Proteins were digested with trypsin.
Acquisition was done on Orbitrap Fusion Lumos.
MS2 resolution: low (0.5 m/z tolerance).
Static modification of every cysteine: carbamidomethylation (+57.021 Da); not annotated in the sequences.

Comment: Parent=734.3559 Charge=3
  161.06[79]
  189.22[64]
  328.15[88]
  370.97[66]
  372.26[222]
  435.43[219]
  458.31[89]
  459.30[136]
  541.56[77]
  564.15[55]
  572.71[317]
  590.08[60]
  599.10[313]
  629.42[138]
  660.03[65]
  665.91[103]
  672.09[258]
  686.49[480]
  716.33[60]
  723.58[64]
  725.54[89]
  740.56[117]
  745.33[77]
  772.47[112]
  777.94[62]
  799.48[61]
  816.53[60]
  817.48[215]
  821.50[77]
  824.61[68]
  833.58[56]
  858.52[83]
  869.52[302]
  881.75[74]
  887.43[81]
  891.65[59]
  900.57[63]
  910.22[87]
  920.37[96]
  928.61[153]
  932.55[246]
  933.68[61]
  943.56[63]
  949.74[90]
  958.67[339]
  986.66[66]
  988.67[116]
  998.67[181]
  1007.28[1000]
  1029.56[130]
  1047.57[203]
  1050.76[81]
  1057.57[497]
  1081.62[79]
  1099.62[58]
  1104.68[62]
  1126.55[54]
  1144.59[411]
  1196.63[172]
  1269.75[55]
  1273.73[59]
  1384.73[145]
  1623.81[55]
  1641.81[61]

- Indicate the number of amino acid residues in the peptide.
  20 amino acid residues.

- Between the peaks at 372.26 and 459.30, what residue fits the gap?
  The observed gap, 87.04, agrees with the residue mass of serine (S), 87.03.

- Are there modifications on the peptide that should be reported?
  No reportable modification.

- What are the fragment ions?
    372.26 y3+
  459.30 y4+
  629.42 y6+
  817.48 y8+
  932.55 y9+
  1047.57 y10+
  1144.59 y11+
  572.71 y11++
  1273.73 y12+
  910.22 y16++
  958.67 y17++
  1007.28 y18++
  672.09 y18+++
  1050.76 y19++
  189.22 b2+
  928.61 b8+
  1057.57 b9+
  1269.75 b11+
  1384.73 b12+
  949.74 y17-H2O++
  777.94 b14-H2O++
  900.57 a8+
  686.49 y7+ or b6+
  1029.56 y10-H2O+ or a9+
  933.68 y9+ 13C

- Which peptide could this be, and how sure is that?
    TSPPRFLEEPDDMGGLSPQK, 0.99